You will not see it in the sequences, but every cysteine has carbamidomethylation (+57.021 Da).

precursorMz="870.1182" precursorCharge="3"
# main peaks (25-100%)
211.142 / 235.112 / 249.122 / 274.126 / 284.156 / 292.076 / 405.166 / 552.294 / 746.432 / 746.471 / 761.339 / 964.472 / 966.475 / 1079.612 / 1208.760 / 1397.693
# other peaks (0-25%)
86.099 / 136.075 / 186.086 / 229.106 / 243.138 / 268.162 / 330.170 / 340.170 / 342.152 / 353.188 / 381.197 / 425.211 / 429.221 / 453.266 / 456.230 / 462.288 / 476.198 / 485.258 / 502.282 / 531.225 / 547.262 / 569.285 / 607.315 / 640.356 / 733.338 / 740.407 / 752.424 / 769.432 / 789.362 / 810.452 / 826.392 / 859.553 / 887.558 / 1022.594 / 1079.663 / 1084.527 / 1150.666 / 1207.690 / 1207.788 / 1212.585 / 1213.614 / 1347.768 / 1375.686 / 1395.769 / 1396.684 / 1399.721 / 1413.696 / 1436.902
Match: MCLAADVPLIESGTAGYLGQVTTIK, probability 90%
Modified residues: only the fixed ones
Formula: C114H190N28O37S2
Error: +1.5 ppm
Explained intensity: 24%
Cleavages seen: 10 of 24
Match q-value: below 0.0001
Source protein: SUMO-activating enzyme subunit 2 (UBA2, Q9UBT2)
Neutral mass: 2607.333 Da
Order taken from the database: M1-C2, A5-V7, P8-E11, S12-T14, Y17-L18, G19-V21, T22-K25
Peak annotations: 462.288 y4, 746.432 y7, 1022.594 y9, 1079.612 y10, 1150.666 y11, 1395.769 y14, 292.076 b2, 405.166 b3, 476.198 b4, 761.339 b7, 1213.614 b11, 810.452 y16-H2O++, 733.338 a7, 330.170 internal IES, 86.099 L/I immonium, 136.075 Y immonium

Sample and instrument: Source species: Homo sapiens. Recorded for this sample: material: induced pluripotent stem cells; strain: 32R1-P32. Cleaved with trypsin. Spectra from TripleTOF 5600.